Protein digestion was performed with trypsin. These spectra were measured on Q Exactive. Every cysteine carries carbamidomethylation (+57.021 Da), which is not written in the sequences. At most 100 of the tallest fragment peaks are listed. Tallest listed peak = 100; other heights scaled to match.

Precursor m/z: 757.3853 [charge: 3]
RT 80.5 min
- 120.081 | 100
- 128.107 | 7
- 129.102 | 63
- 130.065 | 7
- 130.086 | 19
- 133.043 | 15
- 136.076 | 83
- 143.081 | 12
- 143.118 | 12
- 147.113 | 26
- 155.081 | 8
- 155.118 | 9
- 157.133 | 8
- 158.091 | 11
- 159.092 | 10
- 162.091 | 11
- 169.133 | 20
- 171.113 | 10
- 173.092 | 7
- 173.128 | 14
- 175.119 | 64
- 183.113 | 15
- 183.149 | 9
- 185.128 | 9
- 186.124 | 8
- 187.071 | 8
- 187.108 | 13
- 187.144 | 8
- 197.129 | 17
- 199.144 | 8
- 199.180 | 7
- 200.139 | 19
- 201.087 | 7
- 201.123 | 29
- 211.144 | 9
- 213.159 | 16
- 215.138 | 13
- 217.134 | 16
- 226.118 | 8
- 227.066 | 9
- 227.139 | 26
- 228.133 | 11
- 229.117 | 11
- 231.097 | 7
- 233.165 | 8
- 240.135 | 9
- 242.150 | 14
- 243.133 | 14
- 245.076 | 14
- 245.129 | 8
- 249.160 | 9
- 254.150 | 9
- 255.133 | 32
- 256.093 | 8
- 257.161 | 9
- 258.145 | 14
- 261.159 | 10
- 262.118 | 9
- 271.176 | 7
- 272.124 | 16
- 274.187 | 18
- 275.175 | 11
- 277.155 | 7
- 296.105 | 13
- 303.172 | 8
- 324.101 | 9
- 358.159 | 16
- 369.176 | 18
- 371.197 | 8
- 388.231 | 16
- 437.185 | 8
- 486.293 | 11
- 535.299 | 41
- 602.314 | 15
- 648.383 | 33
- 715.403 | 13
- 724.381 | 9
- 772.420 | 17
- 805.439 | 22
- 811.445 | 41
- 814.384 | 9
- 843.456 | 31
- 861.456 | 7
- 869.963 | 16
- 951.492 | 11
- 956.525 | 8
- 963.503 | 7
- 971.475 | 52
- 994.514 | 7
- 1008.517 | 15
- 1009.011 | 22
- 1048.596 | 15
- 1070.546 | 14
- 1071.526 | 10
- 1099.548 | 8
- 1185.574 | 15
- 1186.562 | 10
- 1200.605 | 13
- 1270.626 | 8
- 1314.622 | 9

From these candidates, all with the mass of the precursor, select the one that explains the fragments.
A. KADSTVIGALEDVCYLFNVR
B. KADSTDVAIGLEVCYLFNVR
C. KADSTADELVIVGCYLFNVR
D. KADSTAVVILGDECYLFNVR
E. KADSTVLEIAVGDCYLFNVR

A fits best. The matched b and y ions number 17 for A, 11 for B, 9 for C, 10 for D and 11 for E.

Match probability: 99%
Interpreted peaks: {"imm. F": 120.081, "imm. Y": 136.076, "y1": 175.119, "y7": 971.475, "y4": 535.299, "y6": 811.445, "y5": 648.383, "b9": 843.456, "int(TV)": 201.123, "b2": 200.139, "y2": 274.187, "b8": 772.420, "int(VI)": 213.159, "y3": 388.231, "int(LED)": 358.159, "imm. C(cam)": 133.043, "y9": 1185.574, "b6": 602.314, "b2-NH3": 183.113, "int(TV-CO)": 173.128, "int(ED)": 245.076, "y8": 1070.546, "int(LE)": 243.133, "int(IGA)": 242.150, "int(CY-CO)": 296.105, "b12": 1200.605, "int(LE-CO)": 215.138, "b7": 715.403, "int(IG-CO)": 143.118, "y1-NH3": 158.091, "int(IG)": 171.113, "y19^2": 1071.526, "int(LF)": 261.159, "int(ED-H2O)": 227.066, "int(CY)": 324.101, "int(AL)": 185.128, "y10": 1314.622, "int(YL-CO)": 249.160, "int(FN)": 262.118, "y2-NH3": 257.161, "int(LF-CO)": 233.165, "int(AL-CO)": 157.133, "int(CYL)": 437.185, "int(AD)": 187.071, "int(YL)": 277.155}